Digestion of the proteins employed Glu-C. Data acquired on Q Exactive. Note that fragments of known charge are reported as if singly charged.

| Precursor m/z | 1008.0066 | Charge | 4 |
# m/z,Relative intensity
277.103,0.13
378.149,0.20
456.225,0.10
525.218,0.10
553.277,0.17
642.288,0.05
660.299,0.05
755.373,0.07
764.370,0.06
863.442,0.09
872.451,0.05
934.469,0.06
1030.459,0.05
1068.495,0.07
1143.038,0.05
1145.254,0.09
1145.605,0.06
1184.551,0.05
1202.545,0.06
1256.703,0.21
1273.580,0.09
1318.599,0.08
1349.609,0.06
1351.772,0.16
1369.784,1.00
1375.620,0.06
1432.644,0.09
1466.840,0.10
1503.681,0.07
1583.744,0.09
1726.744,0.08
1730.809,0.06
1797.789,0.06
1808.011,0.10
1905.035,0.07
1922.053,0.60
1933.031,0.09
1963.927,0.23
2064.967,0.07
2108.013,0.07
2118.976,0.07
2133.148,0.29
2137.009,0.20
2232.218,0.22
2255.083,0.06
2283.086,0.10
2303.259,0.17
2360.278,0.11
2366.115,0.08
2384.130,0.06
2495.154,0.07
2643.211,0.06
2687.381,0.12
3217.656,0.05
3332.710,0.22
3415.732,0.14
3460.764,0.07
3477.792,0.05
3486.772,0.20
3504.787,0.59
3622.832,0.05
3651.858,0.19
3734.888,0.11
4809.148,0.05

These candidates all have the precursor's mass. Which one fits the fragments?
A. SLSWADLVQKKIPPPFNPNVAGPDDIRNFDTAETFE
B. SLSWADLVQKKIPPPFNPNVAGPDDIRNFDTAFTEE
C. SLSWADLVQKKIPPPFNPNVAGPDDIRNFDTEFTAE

B = SLSWADLVQKKIPPPFNPNVAGPDDIRNFDTAFTEE.

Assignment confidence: 99%
Fragment matches: b12 at 1369.784, b17 at 1922.053, b32 at 3504.787, b19 at 2133.148, b30 at 3332.710, b20 at 2232.218, b11 at 1256.703, y3 at 378.149, b32-H2O at 3486.772, b33 at 3651.858, b21 at 2303.259, internal-PPPFN at 553.277, b12-H2O at 1351.772, b31-H2O at 3415.732, y2 at 277.103, b25 at 2687.381, b34-H2O at 3734.888, b22 at 2360.278, b13 at 1466.840, b16 at 1808.011, y4 at 525.218, b4-H2O at 456.225, y23-NH3^2 at 1273.580, b31^3 at 1145.254, y15 at 1726.744, b17-NH3 at 1905.035, b7-H2O at 755.373, y16 at 1797.789, y24-NH3 at 2643.211, b8 at 872.451, b6-H2O at 642.288, b6 at 660.299, b29 at 3217.656